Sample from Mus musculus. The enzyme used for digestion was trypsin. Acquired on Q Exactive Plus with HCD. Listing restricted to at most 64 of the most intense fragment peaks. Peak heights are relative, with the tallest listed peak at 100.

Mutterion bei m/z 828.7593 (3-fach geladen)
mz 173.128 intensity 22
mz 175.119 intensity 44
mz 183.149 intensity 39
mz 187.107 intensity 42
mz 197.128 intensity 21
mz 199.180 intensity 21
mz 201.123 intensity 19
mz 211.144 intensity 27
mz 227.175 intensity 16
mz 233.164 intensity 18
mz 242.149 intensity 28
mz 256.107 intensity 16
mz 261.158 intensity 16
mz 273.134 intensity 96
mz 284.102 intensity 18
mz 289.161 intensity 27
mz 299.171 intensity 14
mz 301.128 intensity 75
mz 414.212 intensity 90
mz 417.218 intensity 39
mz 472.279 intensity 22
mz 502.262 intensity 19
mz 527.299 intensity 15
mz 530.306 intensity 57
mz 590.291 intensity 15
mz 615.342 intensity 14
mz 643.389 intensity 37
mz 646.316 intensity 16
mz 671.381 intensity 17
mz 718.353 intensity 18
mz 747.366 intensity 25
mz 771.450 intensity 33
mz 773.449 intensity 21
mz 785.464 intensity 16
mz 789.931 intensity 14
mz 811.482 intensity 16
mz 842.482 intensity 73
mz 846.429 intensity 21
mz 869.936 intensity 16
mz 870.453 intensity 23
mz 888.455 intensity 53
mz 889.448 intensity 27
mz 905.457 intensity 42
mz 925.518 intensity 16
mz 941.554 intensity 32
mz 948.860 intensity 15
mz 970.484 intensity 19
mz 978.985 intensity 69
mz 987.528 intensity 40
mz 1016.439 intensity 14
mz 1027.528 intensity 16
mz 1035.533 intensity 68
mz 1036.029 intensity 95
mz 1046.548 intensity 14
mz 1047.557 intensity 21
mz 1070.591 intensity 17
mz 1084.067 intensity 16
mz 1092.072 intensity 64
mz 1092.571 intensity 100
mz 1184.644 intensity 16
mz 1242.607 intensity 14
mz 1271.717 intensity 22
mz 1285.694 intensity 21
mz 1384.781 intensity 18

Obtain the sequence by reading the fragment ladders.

For the precursor at m/z 828.7593 in charge state 3+, the neutral mass is 2483.256 Da.

From a start of water plus a proton (19.018), the y ions read from the C-terminal end:
y1 175.119: +156.101 = R
y ion 289.161: +114.042 = maybe N, or G + G
y ion 417.218: +128.057 = Q
y ion 530.306: +113.088 = L/I
y ion 643.389: +113.083 = L/I
y ion 771.450: +128.061 = Q
y ion 842.482: +71.032 = A
y ion 941.554: +99.072 = V
y ion 1070.591: +129.037 = E
y ion 1184.644: +114.053 = N
y ion 1285.694: +101.050 = T
y ion 1384.781: +99.087 = V
The whole peptide (MH+) lies 1099.48 above the last y ion, matching residues left unassigned

Putting the steps together: {1099.48}VTNEVAQLLQ{114.042}R. This is not a full sequence. Leu and Ile weigh the same, so both are written L.

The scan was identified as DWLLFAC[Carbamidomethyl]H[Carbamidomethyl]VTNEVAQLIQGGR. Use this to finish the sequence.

DWLLFAC[Carbamidomethyl]H[Carbamidomethyl] accounts for the 1099.48 gap (calc. 1099.491).
GG accounts for the 114.042 gap (calc. 114.043).
The peptide's calculated mass is 2483.238 Da.

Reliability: 85%
Interpreted peaks: y19(2+) 13C (1092.571); y18(2+) 13C (1036.029); y8 (842.482); y17(2+) (978.985); y18(2+) (1035.533); y19(2+) (1092.072); y5 (530.306); y1 (175.119); y16(2+) (905.457); y4 (417.218); y6 (643.389); y7 (771.450); y9 (941.554); y3 (289.161); y12 (1285.694); y17-NH3(2+) (970.484); b2-H2O (284.102); y13 (1384.781); y10 (1070.591); y15(2+) (869.936); y11 (1184.644); y14(2+) (789.931); int(VAQ) (299.171)